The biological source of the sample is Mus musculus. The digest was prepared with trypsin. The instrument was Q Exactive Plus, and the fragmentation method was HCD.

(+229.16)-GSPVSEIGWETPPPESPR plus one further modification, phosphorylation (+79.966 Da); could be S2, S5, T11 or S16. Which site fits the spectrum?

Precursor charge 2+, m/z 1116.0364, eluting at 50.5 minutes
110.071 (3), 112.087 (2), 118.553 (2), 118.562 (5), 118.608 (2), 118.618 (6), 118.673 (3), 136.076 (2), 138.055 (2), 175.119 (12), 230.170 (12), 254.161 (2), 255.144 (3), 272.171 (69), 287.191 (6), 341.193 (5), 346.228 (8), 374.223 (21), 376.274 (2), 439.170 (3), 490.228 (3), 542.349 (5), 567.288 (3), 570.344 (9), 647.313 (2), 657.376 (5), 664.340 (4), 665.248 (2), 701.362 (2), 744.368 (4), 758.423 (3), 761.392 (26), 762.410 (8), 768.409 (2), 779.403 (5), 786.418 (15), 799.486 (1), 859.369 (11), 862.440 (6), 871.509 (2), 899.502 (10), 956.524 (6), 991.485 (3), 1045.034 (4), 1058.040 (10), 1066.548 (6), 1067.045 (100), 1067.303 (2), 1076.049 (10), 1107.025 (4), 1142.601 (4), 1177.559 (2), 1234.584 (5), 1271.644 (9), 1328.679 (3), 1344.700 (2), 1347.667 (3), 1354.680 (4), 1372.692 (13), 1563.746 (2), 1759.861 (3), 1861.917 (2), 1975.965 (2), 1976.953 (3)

The modification is on S16: (+229.16)-GSPVSEIGWETPPPES(+79.97)PR. The evidence from y3 at 439.170, y7 at 859.369 and b11 at 1372.692 fits S16 and not T11. b6 at 786.418, y7 at 859.369 and b11 at 1372.692: consistent with S16, not with S5. For b2 at 374.223, b6 at 786.418 and b11 at 1372.692, S16 gives a match and placement on S2 gives none.

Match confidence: near certain
Explained peaks:
mz,ion
1067.045,precursor-98^2
272.171,y2
761.392,y7-98
374.223,b2
786.418,b6
1372.692,b11
230.170,cleaved tag
175.119,y1
859.369,y7
899.502,b7
570.344,b4
1271.644,b10
346.228,a2
956.524,b8
287.191,b1
862.440,y8-98
1234.584,y11-98
341.193,y3-98
542.349,a4
657.376,b5
664.340,y6-98
1354.680,b11-18
1142.601,b9
1107.025,precursor-18^2
567.288,y5-98
758.423,a6
439.170,y3
1347.667,y12-98
991.485,y9-98
1759.861,y16-98
255.144,y2-17
1861.917,b16-98
1563.746,y14-98
871.509,a7
254.161,y2-18
112.087,R-17 immonium
1177.559,y10-98
1344.700,a11
768.409,b6-18